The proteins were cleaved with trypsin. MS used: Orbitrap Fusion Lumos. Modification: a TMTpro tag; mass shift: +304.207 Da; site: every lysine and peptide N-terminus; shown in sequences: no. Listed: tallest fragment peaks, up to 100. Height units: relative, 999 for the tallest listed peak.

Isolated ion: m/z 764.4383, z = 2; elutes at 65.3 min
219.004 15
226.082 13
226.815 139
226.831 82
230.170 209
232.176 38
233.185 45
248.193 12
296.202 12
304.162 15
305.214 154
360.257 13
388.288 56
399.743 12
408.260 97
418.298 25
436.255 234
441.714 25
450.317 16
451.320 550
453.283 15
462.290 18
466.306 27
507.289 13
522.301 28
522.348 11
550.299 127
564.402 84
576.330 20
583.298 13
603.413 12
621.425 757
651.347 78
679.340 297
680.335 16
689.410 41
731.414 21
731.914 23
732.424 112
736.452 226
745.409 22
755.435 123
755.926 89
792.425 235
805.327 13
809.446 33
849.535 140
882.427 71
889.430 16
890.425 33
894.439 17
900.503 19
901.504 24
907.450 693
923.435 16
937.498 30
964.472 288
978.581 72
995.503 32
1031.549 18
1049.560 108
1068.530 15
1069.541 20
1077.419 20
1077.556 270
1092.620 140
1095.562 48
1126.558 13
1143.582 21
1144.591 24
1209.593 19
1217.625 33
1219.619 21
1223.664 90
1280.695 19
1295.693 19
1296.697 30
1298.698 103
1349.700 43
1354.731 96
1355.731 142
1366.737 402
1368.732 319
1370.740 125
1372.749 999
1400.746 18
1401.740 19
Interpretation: MNELDGIK [almost certain, 99%]
Mods: only the fixed ones
Elemental formula: C54[13C]14H116N12[15N]4O20S
Monoisotopic mass: 1526.8624 Da
Precursor error: -0.2 ppm
Share of listed intensity explained: 55%
Stretches of unproven order: none
Peaks accounted for: 451.32: y_1 | 564.40: y_2 | 621.43: y_3 | 736.45: y_4 | 849.54: y_5 | 978.58: y_6 | 1092.62: y_7 | 436.26: b_1 | 550.30: b_2 | 679.34: b_3 | 792.43: b_4 | 907.45: b_5 | 964.47: b_6 | 1077.56: b_7 | 603.41: y_3-18 | 890.43: b_5-17 | 408.26: a_1 | 522.30: a_2 | 651.35: a_3 | 1049.56: a_7 | 755.44: parent-18^2 | 755.93: parent-17^2 | 305.21: cleaved tag